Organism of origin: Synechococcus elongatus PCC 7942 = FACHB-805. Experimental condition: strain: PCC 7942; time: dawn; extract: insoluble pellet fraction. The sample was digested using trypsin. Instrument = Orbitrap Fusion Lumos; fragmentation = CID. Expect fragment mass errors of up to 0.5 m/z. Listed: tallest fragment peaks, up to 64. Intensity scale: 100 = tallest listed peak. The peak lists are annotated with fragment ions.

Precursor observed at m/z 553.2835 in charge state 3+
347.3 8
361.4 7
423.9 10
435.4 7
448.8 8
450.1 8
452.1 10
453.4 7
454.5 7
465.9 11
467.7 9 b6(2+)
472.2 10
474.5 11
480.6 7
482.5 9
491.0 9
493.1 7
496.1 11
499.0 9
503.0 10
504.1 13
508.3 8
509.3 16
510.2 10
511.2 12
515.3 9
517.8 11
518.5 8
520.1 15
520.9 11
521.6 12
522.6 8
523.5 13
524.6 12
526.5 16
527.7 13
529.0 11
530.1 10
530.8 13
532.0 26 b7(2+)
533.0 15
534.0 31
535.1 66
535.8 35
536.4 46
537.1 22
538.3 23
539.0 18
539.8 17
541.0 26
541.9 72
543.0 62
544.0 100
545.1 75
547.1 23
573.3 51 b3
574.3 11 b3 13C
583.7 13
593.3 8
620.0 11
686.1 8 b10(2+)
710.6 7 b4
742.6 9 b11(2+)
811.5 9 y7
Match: [+229.1629]-EVDHHSQNGHLR, good
Modifications: a TMT 6/10/11-plex tag on the N-terminus
Calculated mass: 1656.8284 Da
Mass error: +0.2 ppm
Share of listed intensity explained: 11%
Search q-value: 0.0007
From protein: Uncharacterized protein (Synpcc7942_1889, Q31M00)
Location: 93-104
Species: Synechococcus elongatus
Neutral mass: 1656.829 Da
Residues whose order the peaks leave open: E1-D3, N8-H10